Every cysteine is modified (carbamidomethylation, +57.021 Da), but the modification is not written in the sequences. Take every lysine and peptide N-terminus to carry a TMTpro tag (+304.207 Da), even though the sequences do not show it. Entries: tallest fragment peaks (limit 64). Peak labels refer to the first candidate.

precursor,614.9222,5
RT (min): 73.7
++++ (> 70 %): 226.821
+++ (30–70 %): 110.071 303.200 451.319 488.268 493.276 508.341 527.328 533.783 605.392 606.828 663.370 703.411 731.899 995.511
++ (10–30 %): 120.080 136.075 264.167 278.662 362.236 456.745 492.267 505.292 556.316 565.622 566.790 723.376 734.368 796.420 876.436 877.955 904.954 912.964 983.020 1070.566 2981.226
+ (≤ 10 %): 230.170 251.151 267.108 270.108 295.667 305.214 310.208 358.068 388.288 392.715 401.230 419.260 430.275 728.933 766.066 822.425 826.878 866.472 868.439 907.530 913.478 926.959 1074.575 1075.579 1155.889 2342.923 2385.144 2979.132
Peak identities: 430.275 is y4; 527.328 is y5; 264.167 is y5^2; 362.236 is b1; 419.260 is b2; 556.316 is b3; 278.662 is b3^2; 392.715 is b5^2; 456.745 is b6^2; 492.267 is b7^2; 533.783 is b8-18^2; 110.071 is immonium H; 120.080 is immonium F; 305.214 is cleaved tag
Rank 1: GGHVEQATFWTGLRPMTPDGTPVVGR, highly likely, 90%
Elemental formula: C130[13C]7H213N37[15N]2O39S
Theoretical neutral mass: 3069.5779 Da
Bonds covered: 8 of 25

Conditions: Digestion enzyme: trypsin. These spectra were measured on Orbitrap Fusion Lumos.